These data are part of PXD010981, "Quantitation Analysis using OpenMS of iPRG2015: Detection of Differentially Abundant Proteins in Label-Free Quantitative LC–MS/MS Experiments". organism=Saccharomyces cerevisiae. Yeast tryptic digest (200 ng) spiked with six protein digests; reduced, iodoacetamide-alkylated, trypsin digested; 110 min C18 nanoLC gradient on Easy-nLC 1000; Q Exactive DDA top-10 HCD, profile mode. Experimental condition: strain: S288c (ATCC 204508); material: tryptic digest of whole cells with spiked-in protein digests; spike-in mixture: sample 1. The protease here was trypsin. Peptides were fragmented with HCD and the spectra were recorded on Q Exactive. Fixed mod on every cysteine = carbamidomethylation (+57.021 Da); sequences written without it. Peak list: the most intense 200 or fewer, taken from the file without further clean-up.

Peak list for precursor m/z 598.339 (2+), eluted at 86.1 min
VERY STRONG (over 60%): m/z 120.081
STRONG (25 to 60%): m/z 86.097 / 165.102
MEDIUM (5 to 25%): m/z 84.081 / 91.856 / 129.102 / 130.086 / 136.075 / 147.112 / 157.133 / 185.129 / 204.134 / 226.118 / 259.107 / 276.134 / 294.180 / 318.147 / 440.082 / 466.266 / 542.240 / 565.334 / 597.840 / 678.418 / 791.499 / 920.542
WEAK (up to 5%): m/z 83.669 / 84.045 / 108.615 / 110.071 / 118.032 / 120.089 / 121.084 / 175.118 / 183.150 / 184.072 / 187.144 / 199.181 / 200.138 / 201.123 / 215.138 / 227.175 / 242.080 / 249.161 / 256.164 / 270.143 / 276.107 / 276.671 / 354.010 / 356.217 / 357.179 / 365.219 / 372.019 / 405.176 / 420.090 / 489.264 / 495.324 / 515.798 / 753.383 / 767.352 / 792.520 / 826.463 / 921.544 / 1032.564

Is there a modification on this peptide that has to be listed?
Nope.

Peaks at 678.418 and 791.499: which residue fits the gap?
Gap: 113.081 | Match: leucine or isoleucine (L/I) | Residue mass: 113.084

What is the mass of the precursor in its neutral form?
Mass (neutral) 1194.663 Da, computed as (m/z − 1.00728) × 2.

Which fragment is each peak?
- y(1), 147.112
- y(2), 294.180
- y(3), 365.219
- y(4), 466.266
- y(5), 565.334
- y(6), 678.418
- y(7), 791.499
- y(8), 920.542
- b(2), 276.134
- b(3), 405.176
- y(1)-H2O, 129.102
- y(1)-NH3, 130.086
- y(9)-H2O++, 515.798
- b(2)-NH3, 259.107
- LL-CO internal, 199.181
- VT internal, 201.123
- LL internal, 227.175
- ELL internal, 356.217
- E-H2O immonium, 84.045
- K-NH3 immonium, 84.081
- L/I immonium, 86.097
- F immonium, 120.081
- F immonium M+1, 121.084
- y(8) M+1, 921.544

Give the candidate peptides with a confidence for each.
* FQELLVTAFK: 99%

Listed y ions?
y1, y2, y3, y4, y5, y6, y7 and y8.

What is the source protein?
GTPase-activating protein GYP2 (MDR1, P53258), residues 490 to 499.

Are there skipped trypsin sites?
Missed sites: 0.